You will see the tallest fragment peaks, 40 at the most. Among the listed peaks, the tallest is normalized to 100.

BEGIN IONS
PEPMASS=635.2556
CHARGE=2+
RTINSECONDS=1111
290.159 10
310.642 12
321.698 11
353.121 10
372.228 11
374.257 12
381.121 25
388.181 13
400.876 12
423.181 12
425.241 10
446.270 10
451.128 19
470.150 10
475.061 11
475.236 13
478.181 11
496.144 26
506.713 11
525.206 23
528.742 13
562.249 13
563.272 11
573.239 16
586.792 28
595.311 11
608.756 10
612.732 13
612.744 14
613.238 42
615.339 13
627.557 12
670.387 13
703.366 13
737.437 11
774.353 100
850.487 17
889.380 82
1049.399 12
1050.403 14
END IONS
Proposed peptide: [Carbamidomethyl]-YC[Carbamidomethyl]DPDSYHR - 80%; or something unlisted - 20%
Measured neutral mass: 1268.497 Da
Marked peaks:
353.121 a2
381.121 b2
475.236 y3
496.144 b3
525.206 y8(2+)
774.353 y6
889.380 y7
1049.399 y8
1050.403 y8 13C

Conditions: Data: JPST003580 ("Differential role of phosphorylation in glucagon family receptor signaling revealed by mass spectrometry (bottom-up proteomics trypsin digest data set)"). Sample species: Homo sapiens. Sample conditions: strain: FreeStyle 293-F; material: cells; treatment: biotinylated GCGR agonist; dose: 1 µM; time: 10 min. Protease used: trypsin.